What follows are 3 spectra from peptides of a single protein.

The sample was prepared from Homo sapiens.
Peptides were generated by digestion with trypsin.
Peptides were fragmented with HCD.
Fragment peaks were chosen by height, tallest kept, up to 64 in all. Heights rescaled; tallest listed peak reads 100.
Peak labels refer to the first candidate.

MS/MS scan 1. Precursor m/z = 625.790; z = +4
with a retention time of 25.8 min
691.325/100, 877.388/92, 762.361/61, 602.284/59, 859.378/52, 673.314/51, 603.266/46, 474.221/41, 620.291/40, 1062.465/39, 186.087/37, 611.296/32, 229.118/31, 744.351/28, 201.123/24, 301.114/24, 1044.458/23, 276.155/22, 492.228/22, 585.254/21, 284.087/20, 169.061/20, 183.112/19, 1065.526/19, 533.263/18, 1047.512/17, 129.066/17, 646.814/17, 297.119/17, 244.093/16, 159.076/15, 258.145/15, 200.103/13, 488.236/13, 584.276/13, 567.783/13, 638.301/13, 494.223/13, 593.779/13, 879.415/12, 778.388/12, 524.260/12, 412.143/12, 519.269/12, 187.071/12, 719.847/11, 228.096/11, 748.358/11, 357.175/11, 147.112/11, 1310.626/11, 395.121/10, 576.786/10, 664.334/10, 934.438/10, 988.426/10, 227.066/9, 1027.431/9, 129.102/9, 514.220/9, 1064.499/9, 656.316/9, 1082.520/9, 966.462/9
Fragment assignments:
y1 +K	147.11
y2 +E	276.16
y4 +SE	492.23
y5 +Q	620.29
y6 +A	691.33
y7 +A	762.36
y8 +D	877.39
y10 +GQ	1062.47
b2 +LD	229.12
b3 +Q	357.18
b7	778.39
b9 +TS	966.46
b10 +V	1065.53
b10(2+)	533.26
b11(2+) +S	576.79
b13 +SA	1310.63
b14(2+) +Q	719.85
b15(2+) +G	748.36
y1-18	129.10
y2-18	258.15
y4-18	474.22
y5-17	603.27
y6-18	673.31
y7-18	744.35
y8-18	859.38
y9-17	988.43
y9-18(2+)	494.22
y10-18	1044.46
b10-18	1047.51
b10-18(2+)	524.26
b11-18(2+)	567.78
b12-18(2+)	611.30
b13-18(2+)	646.81
a2	201.12
SA internal	159.08
QG internal	186.09
DA internal	187.07
AQ internal	200.10
DQ internal	244.09
DQG internal	301.11
What it could be:
  LDQGNLHTSVSSAQGQDAAQSEEK [probable]

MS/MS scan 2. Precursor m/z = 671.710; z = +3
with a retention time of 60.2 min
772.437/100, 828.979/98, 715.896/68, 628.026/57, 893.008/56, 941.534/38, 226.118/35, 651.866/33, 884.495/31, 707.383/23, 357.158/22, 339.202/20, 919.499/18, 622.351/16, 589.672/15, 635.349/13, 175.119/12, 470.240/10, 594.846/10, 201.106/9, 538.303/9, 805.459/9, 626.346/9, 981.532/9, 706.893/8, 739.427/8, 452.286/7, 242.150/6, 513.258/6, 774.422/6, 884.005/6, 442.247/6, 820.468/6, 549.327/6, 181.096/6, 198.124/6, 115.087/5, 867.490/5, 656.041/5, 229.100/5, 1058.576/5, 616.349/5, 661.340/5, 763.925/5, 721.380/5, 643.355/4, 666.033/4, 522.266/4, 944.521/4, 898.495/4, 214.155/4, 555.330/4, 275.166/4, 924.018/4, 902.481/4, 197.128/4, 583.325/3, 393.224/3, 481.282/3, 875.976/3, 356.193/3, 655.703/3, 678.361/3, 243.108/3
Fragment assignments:
y1 +R	175.12
y4 +AFR	549.33
y4(2+)	275.17
y5 +E	678.36
y8(2+) +GII	481.28
y9(2+) +N	538.30
y10(2+) +I	594.85
y11(2+) +N	651.87
y12(2+) +Q	715.90
y13(2+) +L	772.44
y14(2+) +L	828.98
y15(2+) +Q	893.01
y16(2+) +P	941.53
y16(3+)	628.03
b2 +MP	229.10
b3 +Q	357.16
b4 +L	470.24
b5 +L	583.33
y5-17	661.34
y6-17	774.42
y8-17	944.52
y9-17	1058.58
y11-17(2+)	643.36
y12-18(2+)	706.89
y12-17(2+)	707.38
y13-17(2+)	763.93
y14-17(2+)	820.47
y15-18(2+)	884.01
y15-17(2+)	884.50
a2	201.11
a4	442.25
a5	555.33
p-17(3+)	666.03
PQ-28 internal	198.12
QL-28 internal	214.16
PQ internal	226.12
QL internal	242.15
QN internal	243.11
PQL internal	339.20
LQN internal	356.19
PQLL internal	452.29
What it could be:
  MPQLLQNINGIIEAFRR [probable]

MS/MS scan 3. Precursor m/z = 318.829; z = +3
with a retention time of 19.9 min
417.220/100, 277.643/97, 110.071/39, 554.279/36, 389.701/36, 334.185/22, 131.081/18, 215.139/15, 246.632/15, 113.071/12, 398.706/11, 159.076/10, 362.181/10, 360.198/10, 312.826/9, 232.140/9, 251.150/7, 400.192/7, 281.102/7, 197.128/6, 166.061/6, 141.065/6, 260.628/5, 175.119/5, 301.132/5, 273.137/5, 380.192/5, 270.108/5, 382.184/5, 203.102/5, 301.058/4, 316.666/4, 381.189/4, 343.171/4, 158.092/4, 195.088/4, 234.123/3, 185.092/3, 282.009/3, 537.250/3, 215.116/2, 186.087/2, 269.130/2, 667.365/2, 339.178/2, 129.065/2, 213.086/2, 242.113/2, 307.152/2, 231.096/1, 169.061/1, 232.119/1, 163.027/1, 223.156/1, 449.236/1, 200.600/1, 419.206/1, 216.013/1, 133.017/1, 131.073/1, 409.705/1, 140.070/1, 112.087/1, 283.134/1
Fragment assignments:
y1 +R	175.12
y2 +G	232.14
y3 +Q	360.20
y4 +G	417.22
y5 +H	554.28
y5(2+)	277.64
y6 +I	667.37
y6(2+)	334.19
y7(2+) +E	398.71
b2 +GT	159.08
y1-17	158.09
y2-17	215.12
y3-17	343.17
y4-17	400.19
y4-17(2+)	200.60
y5-17	537.25
y5-17(2+)	269.13
y7-18(2+)	389.70
b2-18	141.07
b3-18	270.11
b5-18(2+)	260.63
a2	131.08
p-18(3+)	312.83
GQ internal	186.09
HG internal	195.09
TE-28 internal	203.10
TE-18 internal	213.09
IH-28 internal	223.16
TE internal	231.10
IH internal	251.15
EIH-18 internal	362.18
EIH internal	380.19
imm(H)	110.07
imm(R-17)	112.09
What it could be:
  GTEIHGQGR [confident]

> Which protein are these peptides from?
Cornulin (CRNN, Q9UBG3).

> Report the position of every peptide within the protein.
MPQLLQNINGIIEAFRR (1-17), GTEIHGQGR (327-335), LDQGNLHTSVSSAQGQDAAQSEEK (455-478).

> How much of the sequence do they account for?
10% coverage, from 50 of 495 residues.